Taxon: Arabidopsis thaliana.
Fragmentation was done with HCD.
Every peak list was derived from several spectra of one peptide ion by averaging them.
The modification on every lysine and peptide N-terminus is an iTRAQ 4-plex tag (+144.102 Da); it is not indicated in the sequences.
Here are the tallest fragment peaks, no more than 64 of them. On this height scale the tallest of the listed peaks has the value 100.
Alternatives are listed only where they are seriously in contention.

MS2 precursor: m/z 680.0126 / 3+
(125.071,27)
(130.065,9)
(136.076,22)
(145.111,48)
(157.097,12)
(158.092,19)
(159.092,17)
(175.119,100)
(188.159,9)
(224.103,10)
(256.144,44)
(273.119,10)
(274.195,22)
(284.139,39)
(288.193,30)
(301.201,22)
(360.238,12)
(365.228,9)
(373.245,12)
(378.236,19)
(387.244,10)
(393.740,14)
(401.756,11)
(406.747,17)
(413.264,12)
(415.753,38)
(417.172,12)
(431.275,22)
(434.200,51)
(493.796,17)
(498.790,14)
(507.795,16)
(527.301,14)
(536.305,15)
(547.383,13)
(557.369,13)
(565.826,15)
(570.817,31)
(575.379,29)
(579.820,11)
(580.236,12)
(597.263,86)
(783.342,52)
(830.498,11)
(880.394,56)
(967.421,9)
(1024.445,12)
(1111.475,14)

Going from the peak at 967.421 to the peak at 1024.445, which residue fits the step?
Between the peaks lies a gap of 57.024, matching glycine (G), for which the residue mass is 57.021.

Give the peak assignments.
136.076,imm. Y
145.111,intact tag
158.092,y_1-NH3
159.092,imm. W
175.119,y_1
256.144,int(PW-CO)
273.119,y_2-NH3
284.139,int(PW)
288.193,b_3++
360.238,int(SK)
378.236,b_5-H2O++
387.244,b_5++
406.747,b_6-H2O++
415.753,b_6++
417.172,y_4-NH3
434.200,y_4
498.790,b_8-H2O++
507.795,b_8++
527.301,b_9-H2O++
536.305,b_9++
547.383,a_3
557.369,b_3-H2O
570.817,b_10-H2O++
575.379,b_3
579.820,b_10++
580.236,y_5-NH3
597.263,y_5
783.342,y_6
830.498,b_6
880.394,y_7
967.421,y_8
1024.445,y_9
1111.475,y_10

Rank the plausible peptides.
ASKPTGPSGSPWYGSDR
Assignment confidence: secure
Other candidates: none close

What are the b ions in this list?
b3, b5, b6, b8, b9 and b10.

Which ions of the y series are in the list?
y1, y4, y5, y6, y7, y8, y9 and y10.

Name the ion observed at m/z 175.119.
m/z 175.119 corresponds to y_1, i.e. the last residue (R), charge 1+.